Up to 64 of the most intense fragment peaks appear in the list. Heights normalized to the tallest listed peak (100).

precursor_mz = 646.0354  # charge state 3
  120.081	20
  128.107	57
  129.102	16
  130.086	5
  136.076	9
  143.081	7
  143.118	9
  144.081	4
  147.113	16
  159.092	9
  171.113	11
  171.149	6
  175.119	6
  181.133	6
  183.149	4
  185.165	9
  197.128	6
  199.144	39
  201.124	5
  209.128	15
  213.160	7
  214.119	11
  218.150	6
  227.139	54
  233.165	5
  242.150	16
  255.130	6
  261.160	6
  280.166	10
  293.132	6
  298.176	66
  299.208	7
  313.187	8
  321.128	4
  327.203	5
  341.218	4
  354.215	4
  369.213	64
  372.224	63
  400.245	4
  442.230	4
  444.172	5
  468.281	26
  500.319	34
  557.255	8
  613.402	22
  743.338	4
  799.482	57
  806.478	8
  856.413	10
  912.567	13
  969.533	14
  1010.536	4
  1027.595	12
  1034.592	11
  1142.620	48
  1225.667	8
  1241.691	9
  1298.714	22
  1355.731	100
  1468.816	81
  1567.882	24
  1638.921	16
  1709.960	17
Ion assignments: y1 +K 147.113, y2 +A 218.150, y4 +PG 372.224, y5 +K 500.319, y6 +I 613.402, y7 +W 799.482, y7++ 400.245, y8 +I 912.567, y9 +D 1027.595, y10 +D 1142.620, y11 +V 1241.691, y12 +G 1298.714, y13 +G 1355.731, y14 +L 1468.816, y15 +V 1567.882, y16 +A 1638.921, y17 +A 1709.960, b2 +(+42.01)-LA 227.139, b3 +A 298.176, b4 +A 369.213, b5 +V 468.281, y1-H2O 129.102, y1-NH3 130.086, y2-NH3 201.124, y4-H2O 354.215, y5-NH3++ 242.150, b2-H2O 209.128, b3-H2O 280.166, a1 128.107, a2 199.144, a4 341.218, AA internal 143.081, AV-CO internal 143.118, AV internal 171.113, VL-CO internal 185.165, VL internal 213.160, AAA internal 214.119, AAAV internal 313.187, VLGG internal 327.203, imm W 159.092
Assignment: (+42.01)-LAAAVLGGVDDIWIKPGAK
Est. probability: 85%
Chemical formula: C90H146N22O25 | Theoretical neutral mass: 1935.0829 Da | Matched intensity: 85% | Bond coverage: 16 of 18 | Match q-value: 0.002 | Protein match: Fibrillarin 2 (fib2, Q1EI36) | Residues: 135-153 | Precursor neutral mass: 1935.084 Da | Order not fixed by the main ion series: L1-A2, P16-G17

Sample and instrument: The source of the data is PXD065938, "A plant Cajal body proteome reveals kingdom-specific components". Taxon: Nicotiana benthamiana. Experimental condition: material: leaf nuclear fractions and isolated Cajal bodies; extract: fluorescence-activated sorted nuclei and particles, crosslink reversed; method: label-free, Orbitrap Exploris 480, top20 HCD; pooled peak list. The proteins were cleaved with trypsin. Processing: isotope clusters collapsed and converted to charge 1; other peaks left as measured.